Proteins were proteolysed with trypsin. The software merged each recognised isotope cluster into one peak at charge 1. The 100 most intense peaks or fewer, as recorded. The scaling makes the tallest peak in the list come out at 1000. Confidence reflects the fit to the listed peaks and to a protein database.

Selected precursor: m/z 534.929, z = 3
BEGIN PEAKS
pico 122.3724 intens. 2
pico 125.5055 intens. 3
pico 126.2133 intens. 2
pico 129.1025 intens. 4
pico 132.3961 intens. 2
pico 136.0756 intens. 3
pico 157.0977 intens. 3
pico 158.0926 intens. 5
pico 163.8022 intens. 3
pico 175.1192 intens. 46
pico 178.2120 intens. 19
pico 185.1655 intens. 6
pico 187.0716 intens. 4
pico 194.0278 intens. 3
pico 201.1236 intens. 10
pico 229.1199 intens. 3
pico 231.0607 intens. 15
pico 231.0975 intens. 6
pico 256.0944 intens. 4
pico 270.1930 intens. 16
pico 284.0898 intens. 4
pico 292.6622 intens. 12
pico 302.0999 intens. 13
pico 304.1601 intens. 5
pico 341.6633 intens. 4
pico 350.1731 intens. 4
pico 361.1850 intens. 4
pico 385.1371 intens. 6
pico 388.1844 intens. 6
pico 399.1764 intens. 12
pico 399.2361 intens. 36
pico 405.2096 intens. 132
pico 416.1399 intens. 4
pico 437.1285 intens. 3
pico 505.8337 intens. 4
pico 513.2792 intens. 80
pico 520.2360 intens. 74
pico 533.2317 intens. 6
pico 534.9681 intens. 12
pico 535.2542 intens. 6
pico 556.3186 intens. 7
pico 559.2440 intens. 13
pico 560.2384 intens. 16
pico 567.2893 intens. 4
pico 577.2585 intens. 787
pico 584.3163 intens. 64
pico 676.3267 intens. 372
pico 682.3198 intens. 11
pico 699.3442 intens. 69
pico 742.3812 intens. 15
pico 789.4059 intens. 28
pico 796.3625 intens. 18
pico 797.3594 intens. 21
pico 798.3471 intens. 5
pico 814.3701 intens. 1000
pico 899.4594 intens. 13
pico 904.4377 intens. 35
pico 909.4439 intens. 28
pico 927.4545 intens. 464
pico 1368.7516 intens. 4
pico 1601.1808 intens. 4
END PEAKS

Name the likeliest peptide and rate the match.
#1 RLENADDLVGDTER: confident, 99%

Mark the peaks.
175.1192: y1 | 304.1601: y2 | 405.2096: y3 | 520.2360: y4 | 577.2585: y5 | 676.3267: y6 | 789.4059: y7 | 904.4377: y8 | 270.1930: b2 | 399.2361: b3 | 513.2792: b4 | 584.3163: b5 | 292.6622: b5^2 | 699.3442: b6 | 350.1731: b6^2 | 814.3701: b7 | 927.4545: b8 | 158.0926: y1-NH3 | 388.1844: y3-NH3 | 559.2440: y5-H2O | 567.2893: b5-NH3 | 682.3198: b6-NH3 | 341.6633: b6-NH3^2 | 796.3625: b7-H2O | 399.1764: b7-NH3^2 | 909.4439: b8-H2O | 556.3186: a5 | 899.4594: a8 | 129.1025: int. VG-CO | 157.0977: int. VG | 187.0716: int. AD | 201.1236: int. DL-CO | 229.1199: int. DL | 231.0607: int. DD | 231.0975: int. TE | 302.0999: int. ADD | 416.1399: int. NADD

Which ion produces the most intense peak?
Identity of m/z 814.3701: b7 - the first 7 residues (RLENADD), charge 1+.

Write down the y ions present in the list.
y1, y2, y3, y4, y5, y6, y7 and y8.

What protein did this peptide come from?
Uncharacterized protein LOC118277469 isoform X1 (LOC118277469, A0A9R0EX24, Spodoptera frugiperda), residues 6823 to 6836 (shared; other genes: 2).

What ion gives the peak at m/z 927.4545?
It is b8 at m/z 927.4545: the first 8 residues (RLENADDL), charge 1+.